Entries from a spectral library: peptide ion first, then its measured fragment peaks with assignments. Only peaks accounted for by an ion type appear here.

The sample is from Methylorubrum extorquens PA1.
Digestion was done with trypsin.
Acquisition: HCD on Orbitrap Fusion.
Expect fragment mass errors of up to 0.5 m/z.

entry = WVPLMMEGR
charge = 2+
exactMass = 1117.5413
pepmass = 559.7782
mass  height  ion
175.11  22  y1
258.13  74  a2
286.14  26  b2
417.23  67  y7 2+
492.37  12  y4
623.38  48  y5
833.42  100  y7
834.48  33  y7 isotope
//
Probability correct: 0.95

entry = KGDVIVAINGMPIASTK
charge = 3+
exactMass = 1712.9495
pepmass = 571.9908
mass  height  ion
130.10  11  y1-NH3
147.04  10  y1
342.18  13  b7 2+
406.33  25  y4
484.27  32  b10 2+
513.26  17  b5
542.89  11  y11-H2O 2+
612.43  17  b6
616.36  100  y6
617.42  23  y6 isotope
683.54  58  b7
684.61  24  b7 isotope
747.35  9  y7
796.51  18  b8
804.50  17  y8
918.47  17  y9
967.59  15  b10
//
Probability correct: 0.99